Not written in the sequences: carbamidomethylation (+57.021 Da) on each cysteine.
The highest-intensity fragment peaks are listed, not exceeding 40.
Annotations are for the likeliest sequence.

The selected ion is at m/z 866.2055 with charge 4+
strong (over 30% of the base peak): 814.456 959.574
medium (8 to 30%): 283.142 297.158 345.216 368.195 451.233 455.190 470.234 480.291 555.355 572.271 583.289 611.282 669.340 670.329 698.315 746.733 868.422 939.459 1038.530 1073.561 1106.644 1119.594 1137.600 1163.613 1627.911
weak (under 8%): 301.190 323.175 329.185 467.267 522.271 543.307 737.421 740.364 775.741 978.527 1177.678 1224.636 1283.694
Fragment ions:
345.216	y3
555.355	y5
959.574	y9
480.291	y9++
1106.644	y10
1177.678	y11
737.421	y14++
1627.911	y16
814.456	y16++
543.307	y16+++
978.527	y20++
1119.594	y23++
746.733	y23+++
775.741	y24+++
329.185	b4
572.271	b7
740.364	b9
868.422	b10
939.459	b11
1038.530	b12
1137.600	b13
1224.636	b14
368.195	b5-H2O
301.190	a4
283.142	PGQ internal
297.158	PAQ internal
323.175	PGPA internal
451.233	PGPAQ internal
455.190	PGQGD internal
467.267	PAQAV internal
522.271	PGPAQA internal
Proposed sequence: ASGLGADPAQAVVSPGQGDGVPGPAQAFPGHLPLPTK
Assignment confidence: 0.90
Theoretical neutral mass: 3460.7739 Da; Precursor mass error: +5.5 ppm; Matched intensity: 83%; Protein: Myosin light chain kinase 3 (MYLK3, Q32MK0); Position in protein: 209-245; Protein's organism: Homo sapiens; Measured neutral mass: 3460.793 Da

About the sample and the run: This one is from Homo sapiens. Protease for the digest: trypsin. The fragmentation method was HCD.